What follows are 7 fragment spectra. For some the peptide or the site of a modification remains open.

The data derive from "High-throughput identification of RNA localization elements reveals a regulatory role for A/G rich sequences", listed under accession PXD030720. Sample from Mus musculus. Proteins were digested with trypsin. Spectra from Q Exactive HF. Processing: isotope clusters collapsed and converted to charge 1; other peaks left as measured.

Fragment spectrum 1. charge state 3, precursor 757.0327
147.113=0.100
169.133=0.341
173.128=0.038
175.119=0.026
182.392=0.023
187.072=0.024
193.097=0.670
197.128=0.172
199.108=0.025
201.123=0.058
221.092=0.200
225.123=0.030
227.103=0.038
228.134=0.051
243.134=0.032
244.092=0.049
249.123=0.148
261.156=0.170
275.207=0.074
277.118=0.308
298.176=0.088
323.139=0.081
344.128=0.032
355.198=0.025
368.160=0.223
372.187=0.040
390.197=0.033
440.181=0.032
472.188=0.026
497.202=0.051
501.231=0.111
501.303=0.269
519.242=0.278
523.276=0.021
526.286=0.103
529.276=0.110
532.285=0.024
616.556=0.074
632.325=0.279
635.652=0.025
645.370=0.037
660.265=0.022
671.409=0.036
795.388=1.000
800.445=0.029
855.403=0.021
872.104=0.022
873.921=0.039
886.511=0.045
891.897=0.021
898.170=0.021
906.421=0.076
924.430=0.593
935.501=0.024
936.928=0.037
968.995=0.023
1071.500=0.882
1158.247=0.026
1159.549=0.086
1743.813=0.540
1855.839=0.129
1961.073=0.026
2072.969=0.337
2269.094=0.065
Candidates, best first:
  ENKPLEMDIQSGDVSGM(ox)KFK (85%)
Mass error: -0.2 ppm | Share of listed intensity explained: 13% | Protein match: Xin actin-binding repeat-containing protein 2 (Xirp2, Q4U4S6) | Residues the ladder does not order: E1-N2, P4-Q10, S11-F19
Peak annotations: [(147.113, "y1"), (244.092, "b2"), (372.187, "b3"), (1071.500, "y10"), (2269.094, "p")]

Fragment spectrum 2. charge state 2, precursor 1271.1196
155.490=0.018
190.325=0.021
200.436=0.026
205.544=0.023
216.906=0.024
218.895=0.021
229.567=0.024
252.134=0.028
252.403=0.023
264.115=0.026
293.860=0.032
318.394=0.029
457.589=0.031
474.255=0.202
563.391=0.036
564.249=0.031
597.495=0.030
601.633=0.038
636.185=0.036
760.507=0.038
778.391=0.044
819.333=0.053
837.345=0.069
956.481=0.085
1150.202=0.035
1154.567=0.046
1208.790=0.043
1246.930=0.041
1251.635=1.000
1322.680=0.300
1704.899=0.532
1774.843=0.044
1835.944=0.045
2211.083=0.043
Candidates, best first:
  GSEPATYMPVSVAPPTPAWQPETK (90%)
Mass error: -0.4 ppm | Share of listed intensity explained: 76% | Protein match: La-related protein 1 (Larp1, Q6ZQ58) | Residues the ladder does not order: G1-Y7, P9-V12, P15-T16, P17-Q20, P21-K24
Peak annotations: [(474.255, "y4"), (564.249, "internal PATYM"), (819.333, "b8-H2O"), (837.345, "b8"), (956.481, "y8"), (1154.567, "y10"), (1251.635, "y11"), (1322.680, "y12"), (1704.899, "y16"), (1835.944, "y17")]

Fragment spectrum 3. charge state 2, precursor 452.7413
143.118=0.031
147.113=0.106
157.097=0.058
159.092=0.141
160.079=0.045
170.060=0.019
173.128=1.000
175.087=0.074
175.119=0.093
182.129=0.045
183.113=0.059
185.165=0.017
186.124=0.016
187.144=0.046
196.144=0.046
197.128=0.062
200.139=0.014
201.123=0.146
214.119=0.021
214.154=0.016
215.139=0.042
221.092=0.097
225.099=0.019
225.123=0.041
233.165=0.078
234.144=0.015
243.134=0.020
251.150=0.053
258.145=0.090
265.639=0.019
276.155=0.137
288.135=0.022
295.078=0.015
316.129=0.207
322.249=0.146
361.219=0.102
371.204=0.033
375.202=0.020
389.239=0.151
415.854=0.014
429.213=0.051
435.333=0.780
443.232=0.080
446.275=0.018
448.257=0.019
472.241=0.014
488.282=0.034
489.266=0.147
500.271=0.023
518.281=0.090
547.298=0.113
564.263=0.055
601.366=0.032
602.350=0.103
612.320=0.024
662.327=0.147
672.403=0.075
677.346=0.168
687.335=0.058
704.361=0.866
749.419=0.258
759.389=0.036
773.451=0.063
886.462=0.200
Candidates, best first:
  TVWELEK (99%)
Mass error: -2.4 ppm | Share of listed intensity explained: 48% | Protein match: Nuclear RNA export factor 7 (Nxf7, Q80SZ6) | Residues the ladder does not order: T1-V2
Peak annotations: [(147.113, "y1"), (159.092, "imm. W"), (173.128, "a2"), (183.113, "b2-H2O"), (201.123, "b2"), (215.139, "internal EL-CO"), (225.123, "internal EL-H2O"), (243.134, "internal EL"), (258.145, "y2-H2O"), (276.155, "y2"), (288.135, "internal WE-CO"), (316.129, "internal WE"), (389.239, "y3"), (429.213, "internal WEL"), (500.271, "y4-H2O"), (518.281, "y4"), (687.335, "y5-NH3"), (704.361, "y5")]

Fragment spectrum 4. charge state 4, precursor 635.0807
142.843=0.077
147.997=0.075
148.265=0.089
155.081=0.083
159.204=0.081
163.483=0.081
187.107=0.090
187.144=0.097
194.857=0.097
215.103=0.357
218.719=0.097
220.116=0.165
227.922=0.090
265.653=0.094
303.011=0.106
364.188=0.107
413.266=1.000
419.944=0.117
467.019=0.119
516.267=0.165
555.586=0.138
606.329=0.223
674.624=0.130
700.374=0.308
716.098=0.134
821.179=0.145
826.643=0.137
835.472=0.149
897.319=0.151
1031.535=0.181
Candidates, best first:
  VDSILLTHIGDDNLPGINSM(ox)LQR (60%)
Peak annotations: [(187.107, "a2"), (215.103, "b2"), (516.267, "y9^2"), (700.374, "y6-CH4SO"), (1031.535, "y9")]

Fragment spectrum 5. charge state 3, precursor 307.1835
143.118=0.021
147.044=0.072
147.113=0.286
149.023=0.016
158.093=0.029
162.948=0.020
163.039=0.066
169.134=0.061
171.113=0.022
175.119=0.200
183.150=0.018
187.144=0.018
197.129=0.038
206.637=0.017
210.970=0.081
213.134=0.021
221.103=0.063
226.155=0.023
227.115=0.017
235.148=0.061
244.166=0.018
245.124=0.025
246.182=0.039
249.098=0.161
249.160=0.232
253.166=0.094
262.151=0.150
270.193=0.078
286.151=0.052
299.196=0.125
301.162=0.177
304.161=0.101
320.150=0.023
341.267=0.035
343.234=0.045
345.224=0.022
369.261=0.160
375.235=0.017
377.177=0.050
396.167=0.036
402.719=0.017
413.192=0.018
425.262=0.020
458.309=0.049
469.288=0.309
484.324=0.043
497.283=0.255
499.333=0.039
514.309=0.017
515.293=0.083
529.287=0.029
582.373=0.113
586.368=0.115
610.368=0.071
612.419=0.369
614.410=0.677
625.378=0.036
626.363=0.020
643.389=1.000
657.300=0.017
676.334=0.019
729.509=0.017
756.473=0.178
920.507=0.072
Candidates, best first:
  YLGSRPVK (99%)
Mass error: -0.0 ppm | Share of listed intensity explained: 34% | Protein match: Splicing factor 3B subunit 3 (Sf3b3, Q921M3) | Residues the ladder does not order: none
Peak annotations: [(147.113, "y1"), (246.182, "y2"), (249.160, "a2"), (301.162, "internal GSR"), (343.234, "y3"), (499.333, "y4"), (586.368, "y5"), (625.378, "y6-H2O"), (626.363, "y6-NH3"), (643.389, "y6"), (756.473, "y7")]

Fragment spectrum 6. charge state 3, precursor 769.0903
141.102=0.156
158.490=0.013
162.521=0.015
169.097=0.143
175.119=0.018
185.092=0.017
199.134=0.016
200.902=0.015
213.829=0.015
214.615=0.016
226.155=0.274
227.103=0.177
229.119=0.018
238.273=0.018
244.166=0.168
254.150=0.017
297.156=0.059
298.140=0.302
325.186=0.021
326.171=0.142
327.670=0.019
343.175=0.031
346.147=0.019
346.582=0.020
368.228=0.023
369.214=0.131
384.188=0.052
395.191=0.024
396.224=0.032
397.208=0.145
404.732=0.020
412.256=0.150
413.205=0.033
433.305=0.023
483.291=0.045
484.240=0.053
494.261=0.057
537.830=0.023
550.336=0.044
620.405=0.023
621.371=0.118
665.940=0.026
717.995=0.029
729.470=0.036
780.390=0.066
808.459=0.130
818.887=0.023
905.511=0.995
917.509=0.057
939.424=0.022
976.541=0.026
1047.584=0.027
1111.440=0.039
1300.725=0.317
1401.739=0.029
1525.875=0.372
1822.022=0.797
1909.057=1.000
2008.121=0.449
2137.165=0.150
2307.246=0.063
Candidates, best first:
  APEVSPAQPKPGVAAPPEVAPAPK (99%)
Mass error: +0.6 ppm | Share of listed intensity explained: 90% | Protein match: Protein PRRC2C (Prrc2c, Q3TLH4) | Residues the ladder does not order: A1-P2, P6-Q8, P9-K10, P11-V13, P17-V19, P21-A22, P23-K24
Peak annotations: [(141.102, "a2"), (169.097, "b2"), (185.092, "internal SP"), (226.155, "y2-H2O"), (227.103, "internal PE"), (229.119, "internal EV"), (244.166, "y2"), (254.150, "internal PGV"), (297.156, "internal PAQ"), (298.140, "b3"), (325.186, "internal PGVA"), (326.171, "internal PEV"), (369.214, "a4"), (384.188, "internal SPAQ"), (395.191, "internal APPE"), (396.224, "internal PGVAA"), (397.208, "b4"), (404.732, "y8^2"), (412.256, "y4"), (413.205, "internal PEVS"), (483.291, "y5"), (484.240, "b5"), (494.261, "internal PPEVA"), (550.336, "internal PKPGVA"), (780.390, "b8"), (808.459, "y8"), (905.511, "y9"), (976.541, "y10"), (1047.584, "y11"), (1300.725, "y14"), (1525.875, "y16"), (1822.022, "y19"), (1909.057, "y20"), (2008.121, "y21"), (2137.165, "y22")]

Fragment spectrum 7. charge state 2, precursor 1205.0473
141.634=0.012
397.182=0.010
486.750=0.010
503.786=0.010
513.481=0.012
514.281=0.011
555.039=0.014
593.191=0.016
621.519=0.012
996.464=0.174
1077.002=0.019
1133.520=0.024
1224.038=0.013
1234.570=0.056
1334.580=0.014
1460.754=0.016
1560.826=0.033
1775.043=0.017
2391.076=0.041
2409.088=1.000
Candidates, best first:
  GAESSGDMDVLLTHPNFTSESSK (60%)
Peak annotations: [(996.464, "y9"), (1133.520, "y10"), (1234.570, "y11"), (1460.754, "y13"), (2409.088, "p")]